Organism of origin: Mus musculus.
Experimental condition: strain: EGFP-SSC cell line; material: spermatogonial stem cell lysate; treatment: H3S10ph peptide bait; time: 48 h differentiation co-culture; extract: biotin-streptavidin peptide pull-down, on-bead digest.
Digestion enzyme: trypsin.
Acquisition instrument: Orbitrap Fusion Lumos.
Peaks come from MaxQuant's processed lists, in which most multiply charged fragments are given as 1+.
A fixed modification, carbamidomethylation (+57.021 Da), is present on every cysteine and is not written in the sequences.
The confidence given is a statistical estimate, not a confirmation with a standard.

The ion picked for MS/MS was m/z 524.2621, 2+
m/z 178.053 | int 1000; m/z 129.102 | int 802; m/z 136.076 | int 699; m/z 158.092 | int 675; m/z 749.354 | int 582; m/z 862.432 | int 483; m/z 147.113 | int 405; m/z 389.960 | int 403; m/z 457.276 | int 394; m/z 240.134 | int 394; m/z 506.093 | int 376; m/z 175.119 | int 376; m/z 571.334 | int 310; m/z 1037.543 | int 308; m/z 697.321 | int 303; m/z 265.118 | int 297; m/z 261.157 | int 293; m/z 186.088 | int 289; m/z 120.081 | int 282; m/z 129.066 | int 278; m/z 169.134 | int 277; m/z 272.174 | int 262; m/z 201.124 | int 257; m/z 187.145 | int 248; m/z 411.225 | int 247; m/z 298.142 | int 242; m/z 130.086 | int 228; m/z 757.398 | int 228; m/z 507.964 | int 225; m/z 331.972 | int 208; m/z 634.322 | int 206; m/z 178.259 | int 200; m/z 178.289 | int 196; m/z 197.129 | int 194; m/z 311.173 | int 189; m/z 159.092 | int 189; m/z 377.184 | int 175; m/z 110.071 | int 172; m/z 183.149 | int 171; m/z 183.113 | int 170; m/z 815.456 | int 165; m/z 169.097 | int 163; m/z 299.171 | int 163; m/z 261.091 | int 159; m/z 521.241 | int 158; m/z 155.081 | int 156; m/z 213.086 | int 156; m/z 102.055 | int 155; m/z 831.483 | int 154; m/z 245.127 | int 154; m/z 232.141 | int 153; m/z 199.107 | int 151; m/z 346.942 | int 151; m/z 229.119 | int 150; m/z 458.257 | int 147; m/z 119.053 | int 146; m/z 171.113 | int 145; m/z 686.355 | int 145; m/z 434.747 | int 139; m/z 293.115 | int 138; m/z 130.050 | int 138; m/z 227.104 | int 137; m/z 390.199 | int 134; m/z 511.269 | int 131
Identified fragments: 102.06 E immonium | 129.10 y1-H2O | 130.09 y1-NH3 | 147.11 y1 | 158.09 a2 | 186.09 b2 | 261.16 y2 | 299.17 b3 | 390.20 y3 | 521.24 y4 | 634.32 y5 | 749.35 y6 | 862.43 y7
Peptide call: NALDLMENK [very strong]
Mods: none; Elemental formula: C43H74N12O16S; Monoisotopic mass: 1046.5066 Da; Mass error: +2.9 ppm; Intensity explained: 27%; Bonds covered: 7 of 8; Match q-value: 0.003; Cleavage: one end was not made by the enzyme